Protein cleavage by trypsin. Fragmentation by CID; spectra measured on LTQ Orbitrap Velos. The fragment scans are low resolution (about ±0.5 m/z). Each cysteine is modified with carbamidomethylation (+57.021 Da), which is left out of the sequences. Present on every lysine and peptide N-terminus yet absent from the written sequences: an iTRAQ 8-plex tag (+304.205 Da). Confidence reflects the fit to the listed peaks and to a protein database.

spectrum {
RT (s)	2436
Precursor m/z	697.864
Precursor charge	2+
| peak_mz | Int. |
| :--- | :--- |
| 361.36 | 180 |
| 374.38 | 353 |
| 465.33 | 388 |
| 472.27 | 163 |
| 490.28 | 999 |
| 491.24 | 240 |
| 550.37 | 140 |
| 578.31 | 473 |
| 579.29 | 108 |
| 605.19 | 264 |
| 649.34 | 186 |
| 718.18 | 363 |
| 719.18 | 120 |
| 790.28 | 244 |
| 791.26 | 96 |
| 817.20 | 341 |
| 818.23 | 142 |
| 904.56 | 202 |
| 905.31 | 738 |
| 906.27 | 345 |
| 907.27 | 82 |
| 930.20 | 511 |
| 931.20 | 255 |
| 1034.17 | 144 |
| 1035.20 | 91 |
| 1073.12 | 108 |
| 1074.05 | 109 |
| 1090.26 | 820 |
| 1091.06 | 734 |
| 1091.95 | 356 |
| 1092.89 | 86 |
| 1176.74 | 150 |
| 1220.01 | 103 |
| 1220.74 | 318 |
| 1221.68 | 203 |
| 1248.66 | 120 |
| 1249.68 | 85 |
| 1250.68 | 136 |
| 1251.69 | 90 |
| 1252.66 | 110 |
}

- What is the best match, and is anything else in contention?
  CLVIDEADR (confidence 0.99)

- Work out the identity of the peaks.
  465.33 b1; 490.28 y4; 491.24 y4 isotope; 550.37 a2; 578.31 b2; 579.29 b2 isotope; 605.19 y5; 649.34 a3; 718.18 y6; 719.18 y6 isotope; 790.28 b4; 791.26 b4 isotope; 817.20 y7; 818.23 y7 isotope; 905.31 b5; 906.27 b5 isotope; 930.20 y8; 931.20 y8 isotope; 1220.74 b8; 1221.68 b8 isotope